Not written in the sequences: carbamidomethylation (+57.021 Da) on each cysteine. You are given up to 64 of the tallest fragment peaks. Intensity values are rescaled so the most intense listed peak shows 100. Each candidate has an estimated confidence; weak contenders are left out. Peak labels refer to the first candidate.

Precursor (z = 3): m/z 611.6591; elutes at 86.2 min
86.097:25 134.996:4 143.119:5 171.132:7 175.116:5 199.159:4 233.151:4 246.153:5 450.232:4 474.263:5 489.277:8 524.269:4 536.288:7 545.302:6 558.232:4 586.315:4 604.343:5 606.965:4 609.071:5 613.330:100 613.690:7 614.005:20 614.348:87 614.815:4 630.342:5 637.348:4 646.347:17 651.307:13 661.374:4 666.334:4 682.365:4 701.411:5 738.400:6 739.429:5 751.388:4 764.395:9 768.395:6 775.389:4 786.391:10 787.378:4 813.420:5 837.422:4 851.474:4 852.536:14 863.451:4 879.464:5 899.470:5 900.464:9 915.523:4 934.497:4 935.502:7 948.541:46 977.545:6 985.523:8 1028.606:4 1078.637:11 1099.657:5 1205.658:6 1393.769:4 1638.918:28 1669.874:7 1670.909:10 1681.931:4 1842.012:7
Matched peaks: 175.116 y1 +R, 536.288 y4 +YPT, 651.307 y5 +D, 764.395 y6 +L, 934.497 y8 +VA, 786.391 b7, 899.470 b8 +I, 558.232 b5-H2O, 86.097 L/I immonium
First choice: SVCQTPIIVALDYPTR, probability 90%
Formula: C81H133N21O25S
Theoretical neutral mass: 1831.9502 Da
Explained intensity: 13%
Taxon: Pseudomonas fluorescens

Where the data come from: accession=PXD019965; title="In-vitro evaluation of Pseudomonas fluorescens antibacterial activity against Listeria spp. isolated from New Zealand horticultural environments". The specimen is from Pseudomonas fluorescens. Pseudomonas fluorescens isolates from an apple packhouse that inhibit Listeria on solid media were profiled by whole-cell lysate proteomics to compare secretion system proteins, especially the type VI secretion system, among strains. Four strains were analysed. Cultures grown 24 h in BHI broth, pelleted; whole-cell lysates urea-denatured, cysteines alkylated with iodoacetamide, trypsin digested; nanoLC-MS/MS on TripleTOF 6600 with information-dependent acquisition, ProteinPilot search against UniProt P. fluorescens. The sample: material: cells; medium: BHI broth; time: 24 h growth; extract: whole-cell lysate, tryptic digest. Proteins were cut into peptides with trypsin. Mass spectrometer: TripleTOF 6600.